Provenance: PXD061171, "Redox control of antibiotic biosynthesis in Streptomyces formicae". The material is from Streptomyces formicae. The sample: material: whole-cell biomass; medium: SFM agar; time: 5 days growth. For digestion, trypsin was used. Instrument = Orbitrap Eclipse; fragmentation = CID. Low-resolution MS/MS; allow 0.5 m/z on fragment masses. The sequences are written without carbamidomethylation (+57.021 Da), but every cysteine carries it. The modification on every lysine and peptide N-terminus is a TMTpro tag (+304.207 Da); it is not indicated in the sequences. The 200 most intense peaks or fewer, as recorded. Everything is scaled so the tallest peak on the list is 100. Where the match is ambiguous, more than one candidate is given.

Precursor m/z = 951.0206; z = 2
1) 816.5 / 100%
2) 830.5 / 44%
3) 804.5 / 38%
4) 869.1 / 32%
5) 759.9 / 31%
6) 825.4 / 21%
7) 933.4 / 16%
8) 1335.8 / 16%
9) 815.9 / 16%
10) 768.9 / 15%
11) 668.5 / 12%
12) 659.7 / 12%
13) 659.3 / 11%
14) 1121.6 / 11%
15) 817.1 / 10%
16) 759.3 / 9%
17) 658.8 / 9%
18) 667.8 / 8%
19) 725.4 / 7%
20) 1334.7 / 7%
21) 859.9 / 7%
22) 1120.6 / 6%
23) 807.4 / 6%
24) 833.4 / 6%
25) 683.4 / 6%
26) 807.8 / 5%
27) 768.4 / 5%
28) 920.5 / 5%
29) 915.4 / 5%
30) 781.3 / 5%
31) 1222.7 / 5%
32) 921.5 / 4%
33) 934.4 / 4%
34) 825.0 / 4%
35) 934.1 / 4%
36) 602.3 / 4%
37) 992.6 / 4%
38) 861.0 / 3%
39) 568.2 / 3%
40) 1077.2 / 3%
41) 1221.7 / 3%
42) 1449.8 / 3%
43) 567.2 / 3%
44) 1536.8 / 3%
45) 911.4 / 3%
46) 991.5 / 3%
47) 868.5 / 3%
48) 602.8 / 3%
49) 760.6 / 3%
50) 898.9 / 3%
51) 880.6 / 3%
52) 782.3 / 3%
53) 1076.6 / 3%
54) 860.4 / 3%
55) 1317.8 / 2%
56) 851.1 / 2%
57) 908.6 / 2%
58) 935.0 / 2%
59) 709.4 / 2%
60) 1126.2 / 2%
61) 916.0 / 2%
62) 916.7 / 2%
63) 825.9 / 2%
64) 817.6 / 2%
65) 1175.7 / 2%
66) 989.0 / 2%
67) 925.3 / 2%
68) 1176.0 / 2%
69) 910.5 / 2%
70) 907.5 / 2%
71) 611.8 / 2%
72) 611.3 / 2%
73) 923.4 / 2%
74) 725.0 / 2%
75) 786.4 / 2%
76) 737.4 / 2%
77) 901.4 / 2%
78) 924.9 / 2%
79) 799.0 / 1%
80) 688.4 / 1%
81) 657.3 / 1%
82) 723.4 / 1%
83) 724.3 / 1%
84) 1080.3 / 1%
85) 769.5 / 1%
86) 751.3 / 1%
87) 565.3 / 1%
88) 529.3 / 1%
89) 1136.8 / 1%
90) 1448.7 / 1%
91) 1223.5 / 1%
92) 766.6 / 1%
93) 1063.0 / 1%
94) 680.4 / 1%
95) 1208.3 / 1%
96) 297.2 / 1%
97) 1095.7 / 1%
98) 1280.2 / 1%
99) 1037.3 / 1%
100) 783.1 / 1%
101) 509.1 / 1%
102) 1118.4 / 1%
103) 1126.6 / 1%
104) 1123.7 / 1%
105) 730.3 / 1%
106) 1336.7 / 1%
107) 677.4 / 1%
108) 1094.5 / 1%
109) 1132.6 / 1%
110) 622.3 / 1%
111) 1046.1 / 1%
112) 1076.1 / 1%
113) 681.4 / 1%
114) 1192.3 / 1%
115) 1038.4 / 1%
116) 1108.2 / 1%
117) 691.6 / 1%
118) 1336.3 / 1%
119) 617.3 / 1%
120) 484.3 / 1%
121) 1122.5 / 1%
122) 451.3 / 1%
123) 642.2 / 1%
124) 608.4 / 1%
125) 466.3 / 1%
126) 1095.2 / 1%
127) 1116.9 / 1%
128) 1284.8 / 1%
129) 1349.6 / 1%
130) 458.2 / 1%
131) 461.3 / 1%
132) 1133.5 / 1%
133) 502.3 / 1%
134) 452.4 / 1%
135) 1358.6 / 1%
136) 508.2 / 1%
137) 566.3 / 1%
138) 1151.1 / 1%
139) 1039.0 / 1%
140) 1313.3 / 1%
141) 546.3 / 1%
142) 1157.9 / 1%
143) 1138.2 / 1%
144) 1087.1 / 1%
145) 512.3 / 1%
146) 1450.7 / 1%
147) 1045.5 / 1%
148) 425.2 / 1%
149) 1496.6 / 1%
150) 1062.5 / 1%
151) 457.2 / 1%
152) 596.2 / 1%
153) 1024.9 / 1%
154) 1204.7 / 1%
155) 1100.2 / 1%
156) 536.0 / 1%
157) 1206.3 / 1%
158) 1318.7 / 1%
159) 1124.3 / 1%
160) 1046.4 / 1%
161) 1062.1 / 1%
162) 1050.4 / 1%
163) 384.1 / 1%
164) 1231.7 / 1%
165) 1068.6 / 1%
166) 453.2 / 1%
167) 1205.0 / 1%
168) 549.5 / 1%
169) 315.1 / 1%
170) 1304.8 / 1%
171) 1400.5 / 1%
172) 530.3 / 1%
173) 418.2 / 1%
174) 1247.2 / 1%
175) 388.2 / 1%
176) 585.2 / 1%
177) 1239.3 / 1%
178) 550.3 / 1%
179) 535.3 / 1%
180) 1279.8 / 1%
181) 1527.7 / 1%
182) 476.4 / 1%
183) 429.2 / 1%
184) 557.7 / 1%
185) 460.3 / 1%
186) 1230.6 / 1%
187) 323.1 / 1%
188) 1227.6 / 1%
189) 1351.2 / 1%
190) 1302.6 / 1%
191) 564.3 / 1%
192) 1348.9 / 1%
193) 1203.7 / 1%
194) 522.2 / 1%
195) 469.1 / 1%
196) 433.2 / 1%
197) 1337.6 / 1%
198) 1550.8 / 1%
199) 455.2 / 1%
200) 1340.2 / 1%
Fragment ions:
m/z 1334.7: b9
m/z 1120.6: b7
m/z 807.4: b4
m/z 920.5: b5
m/z 781.3: y7
m/z 1222.7: y11
m/z 1221.7: b8
m/z 1449.8: y13
m/z 567.2: y5
m/z 991.5: b6
m/z 782.3: y7 isotope
m/z 1076.6: y10-H2O
m/z 1317.8: b9-NH3
m/z 1223.5: y11 isotope
m/z 1450.7: y13 isotope
m/z 1318.7: b9-NH3 isotope
ID: FLNQLAETINSISF (fairly high)
Modifications: only the fixed ones
Chemical formula: C81[13C]7H138N18[15N]2O26
Mass error: -0.0 ppm
Intensity explained: 8%
Bonds covered: 8 of 13
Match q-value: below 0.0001
Source protein: Putative small membrane protein (KY5_2746c, A0A291Q8L5)
Location: 51-64
Protein's organism: Streptomyces formicae
Order taken from the database: L2-N3, N10-F14